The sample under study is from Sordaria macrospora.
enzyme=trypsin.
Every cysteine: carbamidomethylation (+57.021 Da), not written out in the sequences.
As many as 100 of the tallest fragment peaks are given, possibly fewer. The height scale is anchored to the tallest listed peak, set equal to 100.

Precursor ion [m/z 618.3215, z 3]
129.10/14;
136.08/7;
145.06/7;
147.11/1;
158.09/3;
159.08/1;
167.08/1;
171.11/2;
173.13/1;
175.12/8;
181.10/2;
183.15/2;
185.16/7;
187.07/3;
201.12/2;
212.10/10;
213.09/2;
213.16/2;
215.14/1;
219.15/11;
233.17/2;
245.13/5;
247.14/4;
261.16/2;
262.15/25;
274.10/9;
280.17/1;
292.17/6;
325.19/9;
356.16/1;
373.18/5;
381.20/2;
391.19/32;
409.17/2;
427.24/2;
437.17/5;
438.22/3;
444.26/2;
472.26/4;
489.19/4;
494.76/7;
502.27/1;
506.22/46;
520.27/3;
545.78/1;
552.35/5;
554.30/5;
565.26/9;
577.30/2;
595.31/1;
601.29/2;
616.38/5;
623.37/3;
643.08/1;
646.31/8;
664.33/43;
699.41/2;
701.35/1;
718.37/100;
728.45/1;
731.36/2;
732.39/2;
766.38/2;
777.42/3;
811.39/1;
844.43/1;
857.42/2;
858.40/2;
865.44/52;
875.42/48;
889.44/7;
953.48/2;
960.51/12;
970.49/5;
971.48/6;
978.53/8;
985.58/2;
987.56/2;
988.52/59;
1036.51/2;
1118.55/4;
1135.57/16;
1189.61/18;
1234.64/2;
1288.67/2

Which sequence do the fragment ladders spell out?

The precursor ion at m/z 618.3215 carries charge 3+, so its neutral mass is 1851.943 Da.

Reading from the C-terminal end, the y series starts at water plus a proton (19.018):
y1 175.12: +156.10 = R
y2 262.15: +87.03 = S
y3 391.19: +129.04 = E
y4 506.22: +115.03 = D
y6 718.37: +212.15 = perhaps L/I + V (order unknown)
y7 865.44: +147.07 = F
y8 978.53: +113.09 = L/I
y10 1189.61: +211.08 = perhaps N + P (order unknown)
y11 1288.67: +99.06 = V
Remainder from the last y ion to MH+: 564.28 = a stretch of undetermined residues

b ladder (N-terminus first), start = proton (1.007):
b2 145.06: +144.05 = perhaps G + S (order unknown)
b3 274.10: +129.04 = E
b4 437.17: +163.07 = Y
b5 565.26: +128.09 = K
b6 664.33: +99.07 = V
b8 875.42: +211.09 = perhaps N + P (order unknown)
b9 988.52: +113.10 = L/I
b10 1135.57: +147.05 = F
b11 1234.64: +99.07 = V

Given the precursor mass, the b ion at 1234.64 and the y ion at 506.22 break bonds that are 113.10 apart: L/I

Together the steps give {144.05}EYKV{211.09}LFVLDESR, with each open stretch written as its mass. I and L are not distinguished.

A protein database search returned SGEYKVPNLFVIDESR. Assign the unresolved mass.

144.05: SG, 144.053 by calculation
211.09: PN, 211.096 by calculation
Whole peptide: calculated 1851.937 Da, measured 1851.943.

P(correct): 99%
Annotated peaks: imm. Y at 136.08 | b2+ at 145.06 | y1-NH3+ at 158.09 | GE-CO internal at 159.08 | y1+ at 175.12 | VI-CO internal at 185.16 | GE internal at 187.07 | PN internal at 212.10 | VI internal at 213.16 | FV-CO internal at 219.15 | LF-CO internal at 233.17 | y2-NH3+ at 245.13 | FV internal at 247.14 | LF internal at 261.16 | y2+ at 262.15 | b3+ at 274.10 | YK internal at 292.17 | PNL internal at 325.19 | y3-H2O+ at 373.18 | b7++ at 381.20 | y3+ at 391.19 | a4+ at 409.17 | b4+ at 437.17 | b8++ at 438.22 | PNLF internal at 472.26 | y4-NH3+ at 489.19 | b9++ at 494.76 | y4+ at 506.22 | b5+ at 565.26 | y10++ at 595.31 | y5-H2O+ at 601.29 | b6-H2O+ at 646.31 | b6+ at 664.33 | y6-NH3+ at 701.35 | y6+ at 718.37 | b8-H2O+ at 857.42 | b8-NH3+ at 858.40 | y7+ at 865.44 | b8+ at 875.42 | y8-H2O+ at 960.51 | b9-H2O+ at 970.49 | b9-NH3+ at 971.48 | y8+ at 978.53 | b9+ at 988.52 | b10-NH3+ at 1118.55 | b10+ at 1135.57 | y10+ at 1189.61 | b11+ at 1234.64 | y11+ at 1288.67